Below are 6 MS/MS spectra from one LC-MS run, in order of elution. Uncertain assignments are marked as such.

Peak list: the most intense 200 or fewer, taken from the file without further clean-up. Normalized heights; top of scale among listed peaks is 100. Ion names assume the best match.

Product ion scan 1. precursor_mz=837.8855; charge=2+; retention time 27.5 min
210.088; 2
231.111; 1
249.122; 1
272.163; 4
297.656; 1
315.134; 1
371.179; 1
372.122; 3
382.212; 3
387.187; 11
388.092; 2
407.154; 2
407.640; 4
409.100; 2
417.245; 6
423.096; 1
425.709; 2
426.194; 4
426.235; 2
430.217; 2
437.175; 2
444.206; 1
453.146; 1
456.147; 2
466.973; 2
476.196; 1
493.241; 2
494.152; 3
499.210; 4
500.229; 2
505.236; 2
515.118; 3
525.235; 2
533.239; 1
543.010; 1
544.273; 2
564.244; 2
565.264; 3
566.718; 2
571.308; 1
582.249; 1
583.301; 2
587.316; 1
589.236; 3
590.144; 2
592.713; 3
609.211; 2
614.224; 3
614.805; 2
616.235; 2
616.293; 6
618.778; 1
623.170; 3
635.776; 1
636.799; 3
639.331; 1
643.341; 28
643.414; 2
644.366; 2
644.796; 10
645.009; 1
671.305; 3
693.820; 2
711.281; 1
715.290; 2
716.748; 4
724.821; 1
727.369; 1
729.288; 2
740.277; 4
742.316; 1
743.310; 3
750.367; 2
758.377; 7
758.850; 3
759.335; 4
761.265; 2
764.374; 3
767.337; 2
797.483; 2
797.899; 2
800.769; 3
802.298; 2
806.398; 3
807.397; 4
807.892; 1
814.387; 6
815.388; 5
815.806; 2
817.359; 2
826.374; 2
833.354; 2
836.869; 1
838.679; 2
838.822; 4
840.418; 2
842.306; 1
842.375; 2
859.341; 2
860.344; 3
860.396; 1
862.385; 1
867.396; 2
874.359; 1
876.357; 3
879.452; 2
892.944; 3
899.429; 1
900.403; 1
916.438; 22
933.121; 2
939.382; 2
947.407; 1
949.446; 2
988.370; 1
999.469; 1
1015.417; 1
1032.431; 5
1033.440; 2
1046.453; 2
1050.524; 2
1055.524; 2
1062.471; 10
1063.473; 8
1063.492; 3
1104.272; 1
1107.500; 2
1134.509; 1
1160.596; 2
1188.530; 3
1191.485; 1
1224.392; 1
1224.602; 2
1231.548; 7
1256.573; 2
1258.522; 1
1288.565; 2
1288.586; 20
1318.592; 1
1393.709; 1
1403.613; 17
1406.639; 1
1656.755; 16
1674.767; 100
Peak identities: y3 +LER at 417.245; y5 +PE at 643.341; y6 +D at 758.377; y8 +TG at 916.438; y10 +AM(+15.99) at 1134.509; y11 +P at 1231.548; y11++ at 616.293; y12 +G at 1288.586; y12++ at 644.796; y13 +D at 1403.613; y14++ +I at 758.850; b3 +TGI at 272.163; b4 +D at 387.187; b5 +G at 444.206; b8 +PAM(+15.99) at 759.335; b9 +T at 860.396; b11 +GD at 1032.431; b13 +PE at 1258.522; y9-CH4SO at 999.469; y9-NH3 at 1046.453; b5-H2O at 426.194; b9-H2O at 842.375; precursor at 1674.767; b11 M+1 at 1033.440
First choice: TGIDGPAM(+15.99)TGDPELER
Match probability: 0.99
Alternatives: none found
Modifications: oxidation on M8
Source protein: Glutathione S-transferase (CCNA_00126, A0A0H3C2U3)

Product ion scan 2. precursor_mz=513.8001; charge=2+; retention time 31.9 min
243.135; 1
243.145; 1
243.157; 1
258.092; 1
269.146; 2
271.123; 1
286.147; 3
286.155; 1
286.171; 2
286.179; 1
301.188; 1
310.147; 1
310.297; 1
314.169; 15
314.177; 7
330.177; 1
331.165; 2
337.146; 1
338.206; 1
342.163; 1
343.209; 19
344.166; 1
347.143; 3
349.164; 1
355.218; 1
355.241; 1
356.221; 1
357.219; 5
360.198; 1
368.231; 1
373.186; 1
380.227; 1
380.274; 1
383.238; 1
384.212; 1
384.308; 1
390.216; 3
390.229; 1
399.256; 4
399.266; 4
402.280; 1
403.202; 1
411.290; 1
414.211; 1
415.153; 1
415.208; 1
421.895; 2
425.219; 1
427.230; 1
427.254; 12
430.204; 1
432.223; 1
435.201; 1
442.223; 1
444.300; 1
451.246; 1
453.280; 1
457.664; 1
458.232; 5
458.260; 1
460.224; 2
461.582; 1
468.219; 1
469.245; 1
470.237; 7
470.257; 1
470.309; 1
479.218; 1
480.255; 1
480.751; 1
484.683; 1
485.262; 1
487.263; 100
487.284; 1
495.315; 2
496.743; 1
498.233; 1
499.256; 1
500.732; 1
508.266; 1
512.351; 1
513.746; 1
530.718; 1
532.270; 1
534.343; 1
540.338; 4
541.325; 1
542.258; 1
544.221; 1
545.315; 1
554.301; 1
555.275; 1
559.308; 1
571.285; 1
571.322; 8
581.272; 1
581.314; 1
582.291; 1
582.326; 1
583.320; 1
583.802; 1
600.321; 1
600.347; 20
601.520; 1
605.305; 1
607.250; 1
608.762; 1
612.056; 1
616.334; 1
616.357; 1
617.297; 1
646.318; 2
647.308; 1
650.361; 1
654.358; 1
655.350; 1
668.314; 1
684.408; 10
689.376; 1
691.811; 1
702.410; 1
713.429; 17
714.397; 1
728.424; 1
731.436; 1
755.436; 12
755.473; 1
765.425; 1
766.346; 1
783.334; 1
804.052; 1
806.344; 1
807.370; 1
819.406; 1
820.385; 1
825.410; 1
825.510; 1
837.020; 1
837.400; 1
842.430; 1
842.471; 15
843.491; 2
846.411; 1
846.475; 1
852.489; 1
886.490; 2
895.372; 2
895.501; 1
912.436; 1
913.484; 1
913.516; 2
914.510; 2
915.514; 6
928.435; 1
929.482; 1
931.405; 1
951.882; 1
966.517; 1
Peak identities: y4 at 390.216; y5 +P at 487.263; y6 +I at 600.347; y7 +L at 713.429; y7++ at 357.219; y8 +E at 842.471; y9 +A at 913.516; b3 +LAE at 314.169; b4 +L at 427.254; b5 +I at 540.338; b9 at 852.489; y3-NH3 at 286.155; y4-NH3 at 373.186; y5-H2O at 469.245; y5-NH3 at 470.237; y6-H2O at 582.326; y6-NH3 at 583.320; y9-H2O at 895.501; a3 at 286.171; EL internal at 243.135; ELI-H2O internal at 338.206; ELI internal at 356.221
First choice: LAELIPSGAR
Match probability: 0.65
Alternatives: IAELIPSGAR (0.30)

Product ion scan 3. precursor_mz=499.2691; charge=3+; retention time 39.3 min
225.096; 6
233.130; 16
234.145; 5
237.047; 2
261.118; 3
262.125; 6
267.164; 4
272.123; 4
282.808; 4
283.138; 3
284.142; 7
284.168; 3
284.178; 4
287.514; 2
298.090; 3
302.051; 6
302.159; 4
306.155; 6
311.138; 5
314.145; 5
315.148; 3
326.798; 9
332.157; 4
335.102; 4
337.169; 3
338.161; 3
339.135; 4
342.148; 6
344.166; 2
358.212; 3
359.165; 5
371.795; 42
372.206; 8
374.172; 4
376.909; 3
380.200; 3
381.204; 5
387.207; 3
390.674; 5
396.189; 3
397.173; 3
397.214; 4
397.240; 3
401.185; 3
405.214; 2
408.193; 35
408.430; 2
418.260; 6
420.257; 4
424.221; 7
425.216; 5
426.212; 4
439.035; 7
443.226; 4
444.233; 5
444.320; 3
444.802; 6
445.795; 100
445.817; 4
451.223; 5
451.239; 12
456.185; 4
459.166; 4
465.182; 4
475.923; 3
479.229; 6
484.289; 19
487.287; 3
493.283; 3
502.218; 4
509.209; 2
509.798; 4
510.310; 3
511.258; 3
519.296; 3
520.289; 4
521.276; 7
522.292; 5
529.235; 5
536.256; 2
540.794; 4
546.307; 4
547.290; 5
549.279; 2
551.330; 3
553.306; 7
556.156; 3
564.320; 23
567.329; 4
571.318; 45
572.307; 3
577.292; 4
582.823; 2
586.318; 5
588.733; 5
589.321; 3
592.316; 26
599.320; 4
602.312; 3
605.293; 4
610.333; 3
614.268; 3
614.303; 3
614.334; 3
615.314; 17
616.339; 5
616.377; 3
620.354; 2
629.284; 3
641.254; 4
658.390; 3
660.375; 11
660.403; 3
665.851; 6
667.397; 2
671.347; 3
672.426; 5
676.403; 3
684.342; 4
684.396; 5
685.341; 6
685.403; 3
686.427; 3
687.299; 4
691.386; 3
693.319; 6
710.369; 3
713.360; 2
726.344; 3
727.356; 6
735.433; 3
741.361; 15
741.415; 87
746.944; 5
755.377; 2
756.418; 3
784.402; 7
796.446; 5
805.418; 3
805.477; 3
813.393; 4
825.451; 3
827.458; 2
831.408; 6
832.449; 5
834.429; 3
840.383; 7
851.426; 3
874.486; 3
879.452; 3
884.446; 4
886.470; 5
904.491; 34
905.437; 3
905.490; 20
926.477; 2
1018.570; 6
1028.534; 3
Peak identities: y2 +HK at 284.168; y4 +LS at 484.289; y5 +S at 571.318; y6 +L at 684.396; y7 +G at 741.415; y8 +Y at 904.491; y10++ +FI at 582.823; b3 +APY at 332.157; b4 +F at 479.229; b5 +I at 592.316; b6 +Y at 755.377; y5-H2O at 553.306; y8-H2O at 886.470; y8-NH3++ at 444.233; b3-H2O at 314.145; a5 at 564.320; PYF internal at 408.193; YFI internal at 424.221; SLSH internal at 425.216; PYFI internal at 521.276; PYFIY internal at 684.342; PYFIYG internal at 741.361; y6 M+1 at 685.403; y8 M+1 at 905.490
First choice: APYFIYGLSLSHK
Match probability: 0.99
Alternatives: none found
Modifications: none
Source protein: N-acetyl-gamma-glutamyl-phosphate reductase (argC, B8H555)

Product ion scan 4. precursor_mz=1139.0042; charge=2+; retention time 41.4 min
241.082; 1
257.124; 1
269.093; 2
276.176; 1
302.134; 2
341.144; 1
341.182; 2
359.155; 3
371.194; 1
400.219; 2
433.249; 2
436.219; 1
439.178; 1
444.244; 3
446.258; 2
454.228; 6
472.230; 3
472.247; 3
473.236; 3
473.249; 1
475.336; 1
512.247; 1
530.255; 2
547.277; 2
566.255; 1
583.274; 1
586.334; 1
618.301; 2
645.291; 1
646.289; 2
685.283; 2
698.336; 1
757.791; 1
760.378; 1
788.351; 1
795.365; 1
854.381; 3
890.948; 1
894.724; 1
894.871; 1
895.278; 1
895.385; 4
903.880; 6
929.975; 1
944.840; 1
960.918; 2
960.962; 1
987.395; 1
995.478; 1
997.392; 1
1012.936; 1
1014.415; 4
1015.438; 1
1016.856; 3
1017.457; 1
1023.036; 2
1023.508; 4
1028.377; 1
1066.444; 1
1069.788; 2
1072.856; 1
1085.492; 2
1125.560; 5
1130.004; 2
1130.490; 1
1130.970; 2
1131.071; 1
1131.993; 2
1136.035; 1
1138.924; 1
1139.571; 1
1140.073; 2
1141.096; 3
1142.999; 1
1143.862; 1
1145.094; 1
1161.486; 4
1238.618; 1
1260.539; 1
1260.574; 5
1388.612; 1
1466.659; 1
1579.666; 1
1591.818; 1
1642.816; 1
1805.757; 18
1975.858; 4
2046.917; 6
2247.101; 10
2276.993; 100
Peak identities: y4 at 433.249; y5 +N at 547.277; y7 +C(+57.02)F at 854.381; y8 +C(+57.02) at 1014.415; y9 +F at 1161.486; y10 +V at 1260.539; y13 +DGF at 1579.666; y15 +PE at 1805.757; y17 +GL at 1975.858; y18 +A at 2046.917; b3 +TEA at 302.134; b4 +G at 359.155; b5 +L at 472.247; b7 +PE at 698.336; b10 +DGF at 1017.457; y5-NH3 at 530.255; y8-NH3 at 997.392; y15-NH3++ at 894.871; y18-NH3++ at 1015.438; b4-H2O at 341.144; b5-H2O at 454.228; b8-H2O at 795.365; a5 at 444.244; precursor-H2O++ at 1130.004; precursor-NH3++ at 1130.490; precursor at 2276.993; EAGL internal at 371.194; PEDGFV internal at 645.291; b5 M+1 at 473.249
First choice: TEAGLPEDGFVFC(+57.02)C(+57.02)FNGTQK
Match probability: 0.99
Alternatives: none found
Modifications: carbamidomethylation on C13 and carbamidomethylation on C14
Source protein: protein O-GlcNAc transferase (CCNA_01164, A0A0H3C799)

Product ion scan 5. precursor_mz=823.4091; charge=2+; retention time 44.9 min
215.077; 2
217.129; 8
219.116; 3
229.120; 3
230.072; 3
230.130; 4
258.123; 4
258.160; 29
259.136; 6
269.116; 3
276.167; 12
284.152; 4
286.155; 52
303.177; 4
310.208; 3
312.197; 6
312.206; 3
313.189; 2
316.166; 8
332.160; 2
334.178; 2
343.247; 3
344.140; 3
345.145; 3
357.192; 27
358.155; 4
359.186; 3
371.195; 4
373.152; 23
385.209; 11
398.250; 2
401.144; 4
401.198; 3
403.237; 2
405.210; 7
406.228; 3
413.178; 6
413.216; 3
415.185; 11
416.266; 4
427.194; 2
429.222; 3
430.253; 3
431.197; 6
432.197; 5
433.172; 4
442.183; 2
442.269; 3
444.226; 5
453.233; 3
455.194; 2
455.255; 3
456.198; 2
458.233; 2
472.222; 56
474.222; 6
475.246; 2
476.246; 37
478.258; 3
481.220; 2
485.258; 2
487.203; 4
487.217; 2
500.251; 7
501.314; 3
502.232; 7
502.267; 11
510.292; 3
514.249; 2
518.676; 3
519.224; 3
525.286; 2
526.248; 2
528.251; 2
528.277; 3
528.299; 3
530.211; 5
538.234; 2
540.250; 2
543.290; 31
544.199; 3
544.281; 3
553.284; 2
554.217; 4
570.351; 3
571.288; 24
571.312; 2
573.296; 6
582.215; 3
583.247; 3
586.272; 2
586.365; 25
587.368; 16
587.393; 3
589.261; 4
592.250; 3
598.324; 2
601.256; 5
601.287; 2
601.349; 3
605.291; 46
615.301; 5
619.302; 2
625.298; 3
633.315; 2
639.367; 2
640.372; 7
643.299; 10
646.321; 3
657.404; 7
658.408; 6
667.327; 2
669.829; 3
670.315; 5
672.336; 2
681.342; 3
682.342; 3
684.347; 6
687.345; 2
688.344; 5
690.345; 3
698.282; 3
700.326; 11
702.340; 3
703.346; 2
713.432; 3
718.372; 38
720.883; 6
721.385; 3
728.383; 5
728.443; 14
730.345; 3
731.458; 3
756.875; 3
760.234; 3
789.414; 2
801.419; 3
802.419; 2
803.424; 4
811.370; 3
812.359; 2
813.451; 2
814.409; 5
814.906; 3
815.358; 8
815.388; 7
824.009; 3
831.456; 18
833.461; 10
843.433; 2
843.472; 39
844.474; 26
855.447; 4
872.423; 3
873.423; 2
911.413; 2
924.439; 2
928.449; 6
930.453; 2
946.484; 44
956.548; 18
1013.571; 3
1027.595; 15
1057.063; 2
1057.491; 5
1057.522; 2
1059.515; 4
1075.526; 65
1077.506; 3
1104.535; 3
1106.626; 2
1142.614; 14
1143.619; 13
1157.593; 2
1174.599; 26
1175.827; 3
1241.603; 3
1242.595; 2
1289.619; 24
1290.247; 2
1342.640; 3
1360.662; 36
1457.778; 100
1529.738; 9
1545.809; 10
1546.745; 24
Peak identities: y2 +TR at 276.167; y3 +E at 405.210; y4 +A at 476.246; y5 +E at 605.291; y6 +L at 718.372; y7 +L at 831.456; y8 +D at 946.484; y9 +E at 1075.526; y10 +V at 1174.599; y11 +D at 1289.619; y12 +A at 1360.662; y13 +W at 1546.745; b2 +VW at 286.155; b3 +A at 357.192; b4 +D at 472.222; b5 +V at 571.288; b6 +E at 700.326; b7 +D at 815.358; b8 +L at 928.449; b11 +LEA at 1241.603; y2-NH3 at 259.136; y4-H2O at 458.233; y7-H2O at 813.451; y9-H2O at 1057.522; y12-H2O at 1342.640; b5-H2O at 553.284; a2 at 258.160; a4 at 444.226; a5 at 543.290; a6 at 672.336; precursor-H2O++ at 814.409; VE internal at 229.120; WA-CO internal at 230.130; WA internal at 258.123; WAD internal at 373.152; ADVE internal at 415.185; precursor-H2O++ M+1 at 814.906; b11 M+1 at 1242.595
First choice: VWADVEDLLEAETR
Match probability: 0.99
Alternatives: none found
Modifications: none
Source protein: Phosphatase/phosphohexomutase family protein (CCNA_02181, A0A0H3C8E9)
Probably mixed in: VSPFADAIDAAGLLQR, charge 2, m/z 822.44; its peaks: y2 at 303.177; b5 at 502.267; y5 at 586.365; y6 at 657.404; y7 at 728.443; b8 at 801.419; y8 at 843.472; y9 at 956.548; y10 at 1027.595; y11 at 1142.614; y14 at 1457.778

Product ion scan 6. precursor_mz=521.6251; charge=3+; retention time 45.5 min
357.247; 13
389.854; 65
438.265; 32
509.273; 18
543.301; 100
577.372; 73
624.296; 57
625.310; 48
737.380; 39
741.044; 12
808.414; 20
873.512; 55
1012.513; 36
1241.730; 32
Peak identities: y5 at 509.273; y6 +D at 624.296; y7 +L at 737.380; y8 +A at 808.414; y10 +FG at 1012.513; b5 at 438.265
First choice: VLPGALFGALDGYAAK
Match probability: 0.90
Alternatives: none found
Modifications: none
Source protein: ATP synthase subunit b (atpF, Q9AB66)

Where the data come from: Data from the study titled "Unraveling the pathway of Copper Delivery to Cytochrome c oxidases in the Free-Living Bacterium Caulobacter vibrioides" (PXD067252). The sample derives from Caulobacter vibrioides NA1000. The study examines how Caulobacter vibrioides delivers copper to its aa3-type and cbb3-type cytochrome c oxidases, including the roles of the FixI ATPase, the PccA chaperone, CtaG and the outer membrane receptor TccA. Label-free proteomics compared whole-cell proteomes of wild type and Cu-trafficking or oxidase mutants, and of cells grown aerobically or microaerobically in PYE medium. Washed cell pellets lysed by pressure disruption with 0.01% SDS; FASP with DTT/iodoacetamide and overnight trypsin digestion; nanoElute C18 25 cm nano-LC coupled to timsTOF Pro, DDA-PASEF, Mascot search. Sample conditions: strain: NA1000; material: whole cells. Protease for the digest: trypsin. Acquisition was done on timsTOF Pro.